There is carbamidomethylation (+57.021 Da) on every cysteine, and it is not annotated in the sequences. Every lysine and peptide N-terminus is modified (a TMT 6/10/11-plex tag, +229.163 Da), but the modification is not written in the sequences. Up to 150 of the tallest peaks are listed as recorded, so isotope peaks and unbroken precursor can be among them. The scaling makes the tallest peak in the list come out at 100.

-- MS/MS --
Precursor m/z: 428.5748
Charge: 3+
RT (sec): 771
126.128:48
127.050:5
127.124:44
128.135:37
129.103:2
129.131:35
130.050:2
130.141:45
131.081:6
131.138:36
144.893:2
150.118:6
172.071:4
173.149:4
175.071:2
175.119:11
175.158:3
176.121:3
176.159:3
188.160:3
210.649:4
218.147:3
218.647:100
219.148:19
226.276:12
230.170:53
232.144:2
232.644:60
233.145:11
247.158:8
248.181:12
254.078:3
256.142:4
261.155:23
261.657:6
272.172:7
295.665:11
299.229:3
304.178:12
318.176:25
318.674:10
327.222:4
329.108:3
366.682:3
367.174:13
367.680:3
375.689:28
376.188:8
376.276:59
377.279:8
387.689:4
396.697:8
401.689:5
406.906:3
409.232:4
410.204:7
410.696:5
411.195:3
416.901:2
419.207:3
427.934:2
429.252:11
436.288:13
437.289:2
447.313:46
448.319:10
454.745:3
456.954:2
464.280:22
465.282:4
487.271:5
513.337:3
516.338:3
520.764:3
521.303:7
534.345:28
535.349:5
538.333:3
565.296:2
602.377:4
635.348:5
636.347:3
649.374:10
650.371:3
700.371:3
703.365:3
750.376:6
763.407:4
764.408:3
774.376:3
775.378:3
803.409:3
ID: PHGNDSAK [99%]
Precursor error: -0.8 ppm | Bonds covered: 7 of 7 | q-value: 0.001 | Precursor neutral mass: 1282.703 Da | Termini: one end was not made by the enzyme | Order taken from the database: none
Interpreted peaks:
y1	376.276
y2	447.313
y3	534.345
y4	649.374
b1	327.222
b2	464.280
b2 2+	232.644
b3	521.303
b3 2+	261.155
b4	635.348
b4 2+	318.176
b5	750.376
b5 2+	375.689
b6 2+	419.207
y3-H2O	516.338
y6-NH3	803.409
b5-H2O 2+	366.682
b5-NH3 2+	367.174
b6-H2O 2+	410.204
b6-NH3 2+	410.696
a1	299.229
a2	436.288
internal-GN	172.071
tag ion	230.170
reporter	126.128
reporter	127.124
reporter	128.135
reporter	129.131
reporter	130.141
reporter	131.138
b2 2+ M+1	233.145
b3 2+ M+1	261.657
b5 2+ M+1	376.188
y1 M+1	377.279
b6-NH3 2+ M+1	411.195
a2 M+1	437.289
y2 M+1	448.319
b2 M+1	465.282
y3 M+1	535.349
b4 M+1	636.347

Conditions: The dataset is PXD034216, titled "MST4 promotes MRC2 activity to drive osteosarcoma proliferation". The specimen is from Homo sapiens. Conditions of this sample: strain: SaOS-2; material: osteosarcoma cells; tmt mix: MST4 overexpression and empty vector control, three replicates each. Protease: trypsin. Mass spectrometer: Orbitrap Fusion. Fragmentation method: HCD.